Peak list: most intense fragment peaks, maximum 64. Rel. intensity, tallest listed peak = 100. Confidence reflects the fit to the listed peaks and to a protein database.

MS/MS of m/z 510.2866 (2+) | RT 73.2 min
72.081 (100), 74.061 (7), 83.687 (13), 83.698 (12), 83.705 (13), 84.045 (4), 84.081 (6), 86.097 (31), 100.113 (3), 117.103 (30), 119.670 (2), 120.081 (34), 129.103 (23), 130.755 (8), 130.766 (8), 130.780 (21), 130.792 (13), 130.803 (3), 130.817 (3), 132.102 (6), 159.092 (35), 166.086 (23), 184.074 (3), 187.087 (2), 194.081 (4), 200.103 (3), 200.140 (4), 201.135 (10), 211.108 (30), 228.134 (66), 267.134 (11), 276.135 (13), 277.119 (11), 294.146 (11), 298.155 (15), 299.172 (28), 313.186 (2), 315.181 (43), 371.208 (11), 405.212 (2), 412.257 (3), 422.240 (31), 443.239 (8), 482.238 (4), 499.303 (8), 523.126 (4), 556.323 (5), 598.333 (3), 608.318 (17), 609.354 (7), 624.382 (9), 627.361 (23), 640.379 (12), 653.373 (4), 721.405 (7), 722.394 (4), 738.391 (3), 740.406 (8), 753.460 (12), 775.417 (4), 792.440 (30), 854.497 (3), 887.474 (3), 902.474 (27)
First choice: VQALWKQF (99%)
Modifications: none | Molecular formula: C50H74N12O11 | Theoretical neutral mass: 1018.5600 Da | Precursor error: -1.3 ppm | Bond coverage: 6 of 7 | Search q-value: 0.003 | Protein match: Interleukin-32 (IL32, P24001) | Observed mass: 1018.559 Da
Labelled peaks:
72.081 100 immonium V
74.061 7 none
83.687 13 none
83.698 12 none
83.705 13 none
84.045 4 immonium Q-NH3
84.081 6 immonium K-NH3
86.097 31 immonium L/I
100.113 3 none
117.103 30 none
119.670 2 none
120.081 34 immonium F
129.103 23 none
130.755 8 none
130.766 8 none
130.780 21 none
130.792 13 none
130.803 3 none
130.817 3 none
132.102 6 none
159.092 35 immonium W
166.086 23 y1
184.074 3 none
187.087 2 none
194.081 4 none
200.103 3 internal QA
200.140 4 a2
201.135 10 none
211.108 30 b2-NH3
228.134 66 b2
267.134 11 none
276.135 13 y2-H2O
277.119 11 y2-NH3
294.146 11 y2
298.155 15 none
299.172 28 b3
313.186 2 internal QAL
315.181 43 internal WK
371.208 11 internal ALW
405.212 2 y3-NH3
412.257 3 b4
422.240 31 y3
443.239 8 internal WKQ
482.238 4 none
499.303 8 internal ALWK
523.126 4 none
556.323 5 internal LWKQ
598.333 3 b5
608.318 17 y4
609.354 7 none
624.382 9 none
627.361 23 none
640.379 12 none
653.373 4 none
721.405 7 y5
722.394 4 none
738.391 3 none
740.406 8 none
753.460 12 none
775.417 4 y6-NH3
792.440 30 y6
854.497 3 b7
887.474 3 none
902.474 27 none

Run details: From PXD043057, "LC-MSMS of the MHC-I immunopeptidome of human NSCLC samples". Biological source: Homo sapiens. The peptides under study were measured in the absence of a protease digestion step. Mass spectrometer used: orbitrap.